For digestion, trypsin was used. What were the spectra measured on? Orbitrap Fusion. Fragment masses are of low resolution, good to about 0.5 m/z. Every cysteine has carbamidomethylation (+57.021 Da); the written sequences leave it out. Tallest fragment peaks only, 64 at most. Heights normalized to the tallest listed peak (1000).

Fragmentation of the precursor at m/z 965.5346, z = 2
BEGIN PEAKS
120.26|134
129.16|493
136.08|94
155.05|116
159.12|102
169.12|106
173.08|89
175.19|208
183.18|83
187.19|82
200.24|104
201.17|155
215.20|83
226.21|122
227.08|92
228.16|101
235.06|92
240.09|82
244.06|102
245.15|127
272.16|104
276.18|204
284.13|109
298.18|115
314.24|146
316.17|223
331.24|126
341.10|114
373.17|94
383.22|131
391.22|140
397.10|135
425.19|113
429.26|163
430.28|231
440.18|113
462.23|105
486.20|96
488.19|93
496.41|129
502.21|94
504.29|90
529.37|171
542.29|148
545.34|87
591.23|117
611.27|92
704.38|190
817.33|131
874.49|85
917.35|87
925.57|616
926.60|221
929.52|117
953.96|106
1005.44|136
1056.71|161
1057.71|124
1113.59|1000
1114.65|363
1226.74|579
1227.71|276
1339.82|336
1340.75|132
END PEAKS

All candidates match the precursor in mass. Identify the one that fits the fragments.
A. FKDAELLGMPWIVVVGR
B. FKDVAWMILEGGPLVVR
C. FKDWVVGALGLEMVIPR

Option A. Ion matches (b and y): 17 for A, 6 for B and 4 for C.

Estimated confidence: 0.99
Ions assigned:
159.12 → W immonium
175.19 → y1
276.18 → b2
314.24 → y3-NH3
331.24 → y3
373.17 → b3-H2O
391.22 → b3
430.28 → y4
462.23 → b4
529.37 → y5
591.23 → b5
704.38 → b6
817.33 → b7
874.49 → b8
925.57 → y8
926.60 → y8 M+1
1005.44 → b9
1056.71 → y9
1057.71 → y9 M+1
1113.59 → y10
1114.65 → y10 M+1
1226.74 → y11
1227.71 → y11 M+1
1339.82 → y12
1340.75 → y12 M+1